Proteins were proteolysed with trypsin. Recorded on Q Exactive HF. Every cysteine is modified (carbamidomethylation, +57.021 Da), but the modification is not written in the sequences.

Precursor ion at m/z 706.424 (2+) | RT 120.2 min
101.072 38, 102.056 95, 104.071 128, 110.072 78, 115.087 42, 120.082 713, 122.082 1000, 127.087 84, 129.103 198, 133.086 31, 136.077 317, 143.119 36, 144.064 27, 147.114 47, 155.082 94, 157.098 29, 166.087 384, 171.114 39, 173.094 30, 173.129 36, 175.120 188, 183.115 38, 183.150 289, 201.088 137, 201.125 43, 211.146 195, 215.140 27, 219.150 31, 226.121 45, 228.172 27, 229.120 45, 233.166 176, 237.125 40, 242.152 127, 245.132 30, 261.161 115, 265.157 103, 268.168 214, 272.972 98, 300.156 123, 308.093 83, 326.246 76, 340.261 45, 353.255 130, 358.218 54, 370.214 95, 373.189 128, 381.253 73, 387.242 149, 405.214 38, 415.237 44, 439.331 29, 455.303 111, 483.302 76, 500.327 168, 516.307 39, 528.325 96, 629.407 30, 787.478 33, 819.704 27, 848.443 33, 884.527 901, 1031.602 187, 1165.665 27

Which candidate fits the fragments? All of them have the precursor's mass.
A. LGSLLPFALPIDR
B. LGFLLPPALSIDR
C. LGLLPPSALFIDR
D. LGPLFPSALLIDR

D fits best. The number of matched b and y ions is 2 for A, 2 for B, 2 for C and 9 for D.

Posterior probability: 99%
Annotation:
- 120.082: imm F
- 143.119: a2
- 171.114: b2
- 175.120: y1
- 268.168: b3
- 340.261: int. LLI
- 353.255: a4
- 358.218: int. PLF
- 381.253: b4
- 415.237: int. GPLF
- 500.327: a5
- 516.307: y9(2+)
- 528.325: b5
- 629.407: y5
- 787.478: y7
- 884.527: y8
- 1031.602: y9